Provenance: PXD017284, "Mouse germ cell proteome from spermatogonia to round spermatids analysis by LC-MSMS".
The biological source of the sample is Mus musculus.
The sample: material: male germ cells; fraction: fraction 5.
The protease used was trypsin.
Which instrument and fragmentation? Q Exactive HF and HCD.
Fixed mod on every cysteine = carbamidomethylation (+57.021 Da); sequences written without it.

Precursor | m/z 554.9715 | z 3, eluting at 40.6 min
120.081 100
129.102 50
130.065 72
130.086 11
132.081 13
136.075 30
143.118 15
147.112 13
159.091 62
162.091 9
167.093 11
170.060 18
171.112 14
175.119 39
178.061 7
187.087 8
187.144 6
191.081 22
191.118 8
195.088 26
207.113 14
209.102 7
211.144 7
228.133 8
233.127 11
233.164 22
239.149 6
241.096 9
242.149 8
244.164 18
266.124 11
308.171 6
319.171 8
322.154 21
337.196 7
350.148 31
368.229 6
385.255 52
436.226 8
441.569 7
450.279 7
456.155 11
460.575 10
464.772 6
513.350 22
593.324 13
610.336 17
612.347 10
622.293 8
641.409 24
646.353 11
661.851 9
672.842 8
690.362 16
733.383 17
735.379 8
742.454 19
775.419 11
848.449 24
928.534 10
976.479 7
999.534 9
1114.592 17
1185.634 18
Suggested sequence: IGIGHAGEWTQKPLR
Assignment confidence: 99%
PTMs: none; Calculated monoisotopic mass: 1661.9002 Da; Intensity explained: 36%; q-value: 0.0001; Protein: DNA-3-methyladenine glycosylase (Mpg, Q04841); Residues: 283-297; Neutral mass: 1661.893 Da; Order taken from the database: G7-E8, P13-L14
Marked peaks: 143.118 (a2), 159.091 (immonium W), 171.112 (b2), 175.119 (y1), 228.133 (GIG internal), 266.124 (GHA internal), 308.171 (IGH internal), 368.229 (y3-NH3), 385.255 (y3), 460.575 (y12+++), 464.772 (y7++), 513.350 (y4), 593.324 (y10++), 641.409 (y5), 661.851 (y11++), 690.362 (y12++), 735.379 (b8), 742.454 (y6), 775.419 (y14++), 928.534 (y7), 1114.592 (y9), 1185.634 (y10)